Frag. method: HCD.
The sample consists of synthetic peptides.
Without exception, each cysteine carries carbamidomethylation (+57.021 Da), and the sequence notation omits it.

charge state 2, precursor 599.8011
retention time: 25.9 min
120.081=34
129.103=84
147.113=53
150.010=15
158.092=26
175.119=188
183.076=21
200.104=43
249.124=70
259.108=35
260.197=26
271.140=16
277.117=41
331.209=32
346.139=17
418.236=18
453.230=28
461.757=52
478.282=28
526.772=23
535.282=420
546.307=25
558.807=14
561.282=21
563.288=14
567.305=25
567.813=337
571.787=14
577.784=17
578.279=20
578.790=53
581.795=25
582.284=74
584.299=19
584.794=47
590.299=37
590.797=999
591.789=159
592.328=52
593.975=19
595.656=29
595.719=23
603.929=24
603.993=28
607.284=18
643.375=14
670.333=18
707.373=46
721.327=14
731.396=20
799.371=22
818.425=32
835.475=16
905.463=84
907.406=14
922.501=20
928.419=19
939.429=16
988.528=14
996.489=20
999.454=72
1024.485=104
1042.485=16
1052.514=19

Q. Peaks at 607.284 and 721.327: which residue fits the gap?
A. The gap comes to 114.043. The residue that fits is asparagine (N), residue mass 114.043.

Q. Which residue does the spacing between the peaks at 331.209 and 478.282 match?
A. The residue mass of phenylalanine (F) is 147.068, which matches the gap of 147.073.

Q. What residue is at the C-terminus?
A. It is arginine (R).

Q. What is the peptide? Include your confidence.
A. EFSSRNFGVR [very strong, 99%]

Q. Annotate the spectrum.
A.
590.797  prec-H2O^2
535.282  y9^2
175.119  y1
1024.485  b9
905.463  y8-NH3
249.124  a2
592.328  y5
277.117  b2
259.108  b2-H2O
120.081  Imm-F
818.425  y7-NH3
331.209  y3
453.230  y8-NH3^2
478.282  y4
158.092  y1-NH3
526.772  y9-NH3^2
996.489  a9
731.396  y6-NH3
418.236  y7^2
607.284  b5
346.139  b3-H2O
721.327  b6
907.406  b8-H2O